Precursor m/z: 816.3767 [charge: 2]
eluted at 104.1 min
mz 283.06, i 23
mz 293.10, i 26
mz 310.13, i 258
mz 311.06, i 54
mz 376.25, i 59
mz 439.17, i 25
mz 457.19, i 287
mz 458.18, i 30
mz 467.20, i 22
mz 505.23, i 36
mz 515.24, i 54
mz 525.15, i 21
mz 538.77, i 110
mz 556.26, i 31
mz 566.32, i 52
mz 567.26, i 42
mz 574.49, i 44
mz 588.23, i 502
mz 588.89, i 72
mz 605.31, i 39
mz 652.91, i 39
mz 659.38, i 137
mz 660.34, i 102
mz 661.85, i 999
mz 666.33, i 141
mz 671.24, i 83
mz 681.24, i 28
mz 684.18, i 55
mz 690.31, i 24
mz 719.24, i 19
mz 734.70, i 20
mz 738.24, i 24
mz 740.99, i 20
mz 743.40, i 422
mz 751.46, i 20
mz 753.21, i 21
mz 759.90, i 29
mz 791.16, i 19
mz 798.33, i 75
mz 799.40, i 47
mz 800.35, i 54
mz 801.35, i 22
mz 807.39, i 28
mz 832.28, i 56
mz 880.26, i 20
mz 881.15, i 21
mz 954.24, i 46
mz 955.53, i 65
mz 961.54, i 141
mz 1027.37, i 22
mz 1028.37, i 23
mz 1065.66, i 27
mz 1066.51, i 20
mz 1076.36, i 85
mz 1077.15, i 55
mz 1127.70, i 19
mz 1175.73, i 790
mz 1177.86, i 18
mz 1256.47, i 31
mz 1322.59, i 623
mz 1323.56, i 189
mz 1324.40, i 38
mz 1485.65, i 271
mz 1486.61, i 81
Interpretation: (tmt)-DMENLEDVFYQ
Assignment confidence: almost certain
Other possibilities: -
Chemical formula: C69[13C]4H107N14[15N]O25S
Monoisotopic mass: 1630.7388 Da
Precursor mass error: +0.0 ppm
Intensity explained: 34%
Bond coverage: 8 of 10
Source protein: Complement factor B (CFB, P00751)
Protein's organism: Homo sapiens
Precursor neutral mass: 1630.739 Da
Cleavage: one end was not made by the enzyme
Order not fixed by the main ion series: D1-E3
Labelled peaks: 293.10: y2-17; 310.13: y2; 439.17: y3-18; 457.19: y3; 556.26: y4; 605.31: b3; 671.24: y5; 719.24: b4; 800.35: y6; 801.35: y6 13C; 807.39: precursor-18^2; 832.28: b5; 961.54: b6; 1027.37: y8; 1076.36: b7; 1322.59: b9; 1323.56: b9 13C; 1485.65: b10; 1486.61: b10 13C

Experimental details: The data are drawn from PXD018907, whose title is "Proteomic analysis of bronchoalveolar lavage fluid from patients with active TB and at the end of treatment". The sample was taken from Homo sapiens. Sample conditions: material: bronchoalveolar lavage fluid supernatant; mixed groups: active TB pretreatment and end of treatment in one TMT set; extract: albumin and IgG depleted, C18 StageTip fractionated peptides; fraction: fraction 2. Proteins were subjected to digestion with trypsin. Peptides were fragmented with CID and the spectra were recorded on Orbitrap Fusion Lumos. Fragment m/z values are accurate only to about 0.5.